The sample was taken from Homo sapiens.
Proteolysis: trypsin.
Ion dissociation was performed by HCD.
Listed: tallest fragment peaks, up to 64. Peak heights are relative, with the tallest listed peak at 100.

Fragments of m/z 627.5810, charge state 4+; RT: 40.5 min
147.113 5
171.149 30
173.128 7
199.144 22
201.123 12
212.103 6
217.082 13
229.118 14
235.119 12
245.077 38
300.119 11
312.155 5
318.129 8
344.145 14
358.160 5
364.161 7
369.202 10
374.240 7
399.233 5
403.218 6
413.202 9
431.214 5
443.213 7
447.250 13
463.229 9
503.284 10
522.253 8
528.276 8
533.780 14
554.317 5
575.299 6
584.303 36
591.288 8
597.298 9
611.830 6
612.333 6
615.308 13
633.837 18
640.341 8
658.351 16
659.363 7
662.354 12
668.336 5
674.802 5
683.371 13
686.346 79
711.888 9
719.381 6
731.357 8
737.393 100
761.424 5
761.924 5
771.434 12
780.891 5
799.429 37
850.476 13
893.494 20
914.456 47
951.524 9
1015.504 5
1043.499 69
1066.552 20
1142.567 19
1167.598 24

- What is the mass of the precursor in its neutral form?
  It is 2506.295 Da, since (m/z − 1.00728) × 4 gives that value.

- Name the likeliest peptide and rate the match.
  RIEESAIDEVVVTN[+0.9840]TIPHEVQK
Estimated confidence: secure, 99%

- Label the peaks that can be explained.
  737.393  y6
686.346  b6
1043.499  b9
914.456  b8
245.077  int DE
799.429  b7
584.303  y10^2+
171.149  int VV-CO
1167.598  y10
199.144  int VV
1066.552  y9
1142.567  b10
633.837  y11^2+
658.351  a6
229.118  int ID
533.780  y9^2+
344.145  int DEV
615.308  b5
850.476  y7
683.371  y12^2+
217.082  int ES
201.123  int VT
771.434  a7
235.119  int PH
300.119  int TN[+0.9840]T-H2O
369.202  y6^2+
503.284  y4
951.524  y8
597.298  b5-H2O
463.229  int PHEV
640.341  y5
318.129  int TN[+0.9840]T
591.288  int PHEVQ
528.276  b4
522.253  b9^2+
364.161  int PHE
443.213  int DEVV
374.240  y3
173.128  int VT-CO
575.299  y10-H2O^2+
719.381  y6-H2O
358.160  int IDE
668.336  b6-H2O
147.113  y1
399.233  b3
1015.504  a9
431.214  int TN[+0.9840]TI

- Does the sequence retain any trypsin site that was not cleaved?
  1, namely after R1.

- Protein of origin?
  Phosphoribosyl pyrophosphate synthase-associated protein 2 (PRPSAP2, O60256), residues 309 to 330.

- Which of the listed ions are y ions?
  y1, y3, y4, y5, y6, y7, y8, y9, y10, y11 and y12.